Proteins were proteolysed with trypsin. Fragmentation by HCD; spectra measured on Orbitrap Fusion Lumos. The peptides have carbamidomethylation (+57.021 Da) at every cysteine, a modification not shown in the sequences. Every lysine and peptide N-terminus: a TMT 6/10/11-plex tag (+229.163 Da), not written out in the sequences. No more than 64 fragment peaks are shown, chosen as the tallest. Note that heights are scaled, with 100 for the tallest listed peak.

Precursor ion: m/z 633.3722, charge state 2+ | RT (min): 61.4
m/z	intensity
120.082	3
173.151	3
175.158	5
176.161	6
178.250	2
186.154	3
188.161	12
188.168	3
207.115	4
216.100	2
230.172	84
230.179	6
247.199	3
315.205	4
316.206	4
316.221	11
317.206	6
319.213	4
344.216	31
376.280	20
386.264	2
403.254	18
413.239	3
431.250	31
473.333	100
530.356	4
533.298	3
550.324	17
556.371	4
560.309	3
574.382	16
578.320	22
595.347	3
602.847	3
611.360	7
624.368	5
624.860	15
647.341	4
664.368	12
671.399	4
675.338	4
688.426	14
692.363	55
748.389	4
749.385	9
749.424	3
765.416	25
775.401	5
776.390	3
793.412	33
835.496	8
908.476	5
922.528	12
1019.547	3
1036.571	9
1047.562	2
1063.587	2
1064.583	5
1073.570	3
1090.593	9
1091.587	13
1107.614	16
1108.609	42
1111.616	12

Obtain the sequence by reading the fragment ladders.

Precursor: m/z 633.3722; charge: 2+; neutral mass: 1264.730 Da.

y ladder from the C-terminus, baseline water + proton = 19.018:
y1 376.280: +357.262 = K(+229.16)
y2 473.333: +97.053 = P
y3 574.382: +101.049 = T
y4 688.426: +114.044 = N
y5 835.496: +147.070 = F
y6 922.528: +87.032 = S
Mass difference, last y ion to MH+: 343.21 = N with the terminal +229.16

b series, reading in from the N-terminus, initial value a proton (1.007):
b1 344.216: +343.209 = N with the terminal +229.16
b2 431.250: +87.034 = S
b3 578.320: +147.070 = F
b4 692.363: +114.043 = N
b5 793.412: +101.049 = T
Last b ion to whole peptide (MH+, less water): 454.31 = a gap that fits K(+229.16) + P (order open)

Answer: the peptide is NSFNTPK, with calculated mass 1264.718 Da.

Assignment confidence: almost certain
Peak labels: imm. F (120.082); int. NT (216.100); intact tag (230.172); a1 (316.221); b1 (344.216); y1 (376.280); a2 (403.254); b2-H2O (413.239); b2 (431.250); y2 (473.333); a3 (550.324); y3-H2O (556.371); b3-H2O (560.309); y3 (574.382); b3 (578.320); precursor-H2O++ (624.368); precursor-NH3++ (624.860); a4 (664.368); y4-NH3 (671.399); b4-NH3 (675.338); y4 (688.426); b4 (692.363); a5 (765.416); b5-H2O (775.401); b5-NH3 (776.390); b5 (793.412); y5 (835.496); y6 (922.528)